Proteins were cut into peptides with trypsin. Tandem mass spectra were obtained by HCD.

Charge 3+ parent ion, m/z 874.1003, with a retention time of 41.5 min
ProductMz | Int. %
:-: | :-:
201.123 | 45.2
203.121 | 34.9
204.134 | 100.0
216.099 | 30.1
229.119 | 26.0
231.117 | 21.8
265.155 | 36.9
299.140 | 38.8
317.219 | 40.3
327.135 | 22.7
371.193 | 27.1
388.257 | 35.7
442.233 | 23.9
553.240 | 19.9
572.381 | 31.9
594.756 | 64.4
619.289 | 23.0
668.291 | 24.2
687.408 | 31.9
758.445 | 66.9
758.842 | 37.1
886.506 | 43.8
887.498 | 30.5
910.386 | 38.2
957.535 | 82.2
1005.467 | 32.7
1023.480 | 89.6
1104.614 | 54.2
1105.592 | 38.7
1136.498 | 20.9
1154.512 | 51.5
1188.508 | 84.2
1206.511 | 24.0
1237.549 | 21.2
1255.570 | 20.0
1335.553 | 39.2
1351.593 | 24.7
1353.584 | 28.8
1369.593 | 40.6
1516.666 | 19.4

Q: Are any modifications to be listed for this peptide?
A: No, none.

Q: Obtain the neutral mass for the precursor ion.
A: Subtract 1.00728 from the m/z and multiply the result by 3: 2619.279 Da.

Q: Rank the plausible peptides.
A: {"EVVSNHDELMTNFFAQADALAIGK": "99%"}

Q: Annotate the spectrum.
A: y2 204.134; y3 317.219; y4 388.257; y6 572.381; y7 687.408; y8 758.445; y9 886.506; y10 957.535; y11 1104.614; b2 229.119; b8 910.386; b9 1023.480; b10 1154.512; b11 1255.570; b12 1369.593; b13 1516.666; b13^2 758.842; b9-H2O 1005.467; b10-H2O 1136.498; b11-H2O 1237.549; b11-H2O^2 619.289; b12-H2O 1351.593; a2 201.123; internal TN 216.099; internal ADAL 371.193

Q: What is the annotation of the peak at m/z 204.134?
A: m/z: 204.134 | Ion: y2 | Description: the last 2 residues (GK), charge 1+